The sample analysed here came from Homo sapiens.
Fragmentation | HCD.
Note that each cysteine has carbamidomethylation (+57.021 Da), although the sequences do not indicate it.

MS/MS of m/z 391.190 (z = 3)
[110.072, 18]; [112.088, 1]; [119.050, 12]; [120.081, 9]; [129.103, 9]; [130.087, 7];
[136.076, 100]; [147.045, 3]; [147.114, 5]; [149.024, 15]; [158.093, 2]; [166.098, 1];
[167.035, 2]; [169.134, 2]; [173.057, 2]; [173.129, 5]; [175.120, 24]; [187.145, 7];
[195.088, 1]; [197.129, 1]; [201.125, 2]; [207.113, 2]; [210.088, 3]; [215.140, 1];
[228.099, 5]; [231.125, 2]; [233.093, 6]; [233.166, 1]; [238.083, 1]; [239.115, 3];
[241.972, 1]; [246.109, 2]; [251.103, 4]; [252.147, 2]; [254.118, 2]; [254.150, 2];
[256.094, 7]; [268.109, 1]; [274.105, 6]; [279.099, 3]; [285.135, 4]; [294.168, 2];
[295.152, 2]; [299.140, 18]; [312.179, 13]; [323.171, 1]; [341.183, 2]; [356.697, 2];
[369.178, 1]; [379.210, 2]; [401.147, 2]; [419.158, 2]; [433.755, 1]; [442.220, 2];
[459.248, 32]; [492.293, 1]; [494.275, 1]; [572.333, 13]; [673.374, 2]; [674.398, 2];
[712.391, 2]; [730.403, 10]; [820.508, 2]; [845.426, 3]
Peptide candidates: {"YYDGTIFHR": "very strong, 99%"}
Theoretical neutral mass: 1170.5458 Da; Explained intensity: 71%; Backbone bonds with an ion: 6 of 8; Protein's organism: Homo sapiens; Precursor neutral mass: 1170.548 Da; Stretches of unproven order: G4-T5
Peak assignments: {"110.072": "immonium H", "112.088": "immonium R-NH3", "120.081": "immonium F", "136.076": "immonium Y", "158.093": "y1-NH3", "173.057": "internal-DG", "175.120": "y1", "187.145": "internal-TI-CO", "197.129": "internal-TI-H2O", "215.140": "internal-TI", "251.103": "internal-YD-CO", "256.094": "internal-DGT-H2O", "274.105": "internal-DGT", "279.099": "internal-YD", "285.135": "internal-FH", "294.168": "y2-H2O", "295.152": "y2-NH3", "299.140": "a2", "312.179": "y2", "356.697": "y6-H2O++", "442.220": "y3-NH3", "459.248": "y3", "572.333": "y4", "712.391": "y6-H2O", "730.403": "y6", "845.426": "y7"}